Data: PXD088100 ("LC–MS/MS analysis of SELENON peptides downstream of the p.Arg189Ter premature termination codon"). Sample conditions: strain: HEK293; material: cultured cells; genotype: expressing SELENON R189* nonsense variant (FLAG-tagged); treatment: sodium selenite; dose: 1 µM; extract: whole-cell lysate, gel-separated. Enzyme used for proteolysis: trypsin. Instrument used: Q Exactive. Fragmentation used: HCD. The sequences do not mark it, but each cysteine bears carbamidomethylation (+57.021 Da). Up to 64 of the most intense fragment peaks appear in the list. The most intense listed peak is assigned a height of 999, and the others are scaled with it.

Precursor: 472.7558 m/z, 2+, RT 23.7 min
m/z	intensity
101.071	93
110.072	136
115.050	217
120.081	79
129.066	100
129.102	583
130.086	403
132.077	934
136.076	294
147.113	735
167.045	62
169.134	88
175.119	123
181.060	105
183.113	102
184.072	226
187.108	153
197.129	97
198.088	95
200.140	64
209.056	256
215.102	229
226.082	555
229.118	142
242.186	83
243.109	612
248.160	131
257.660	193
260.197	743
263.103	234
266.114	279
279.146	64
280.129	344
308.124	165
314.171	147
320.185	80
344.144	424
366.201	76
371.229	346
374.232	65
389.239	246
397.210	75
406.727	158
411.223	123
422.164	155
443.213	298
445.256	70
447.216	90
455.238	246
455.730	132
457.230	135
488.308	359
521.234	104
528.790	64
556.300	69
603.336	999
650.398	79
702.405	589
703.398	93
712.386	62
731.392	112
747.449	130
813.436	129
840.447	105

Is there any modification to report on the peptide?
No.

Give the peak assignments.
{"y1+": 147.113, "y2+": 260.197, "y3+": 389.239, "y4+": 488.308, "y5+": 603.336, "y6+": 702.405, "b2+": 243.109, "y1-H2O+": 129.102, "y1-NH3+": 130.086, "y2-H2O+": 242.186, "y3-H2O+": 371.229, "y7-NH3+": 813.436, "y7-H2O++": 406.727, "b2-NH3+": 226.082, "VD-CO internal": 187.108, "VD internal": 215.102, "VE internal": 229.118, "VDV internal": 314.171, "DVE internal": 344.144, "VDVE internal": 443.213, "DVEI internal": 457.230, "Imm-Q": 101.071}

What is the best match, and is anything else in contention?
{"NQVDVEIK": "very strong"}

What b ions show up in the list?
b2.

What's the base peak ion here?
The ion y5+ accounts for m/z 603.336: the last 5 residues (DVEIK), charge 1+.

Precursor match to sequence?
The theoretical value, m/z 472.7560, yields a relative error of -0.4 ppm.

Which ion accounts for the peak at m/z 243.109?
The peak at m/z 243.109 is b2+: the first 2 residues (NQ), charge 1+.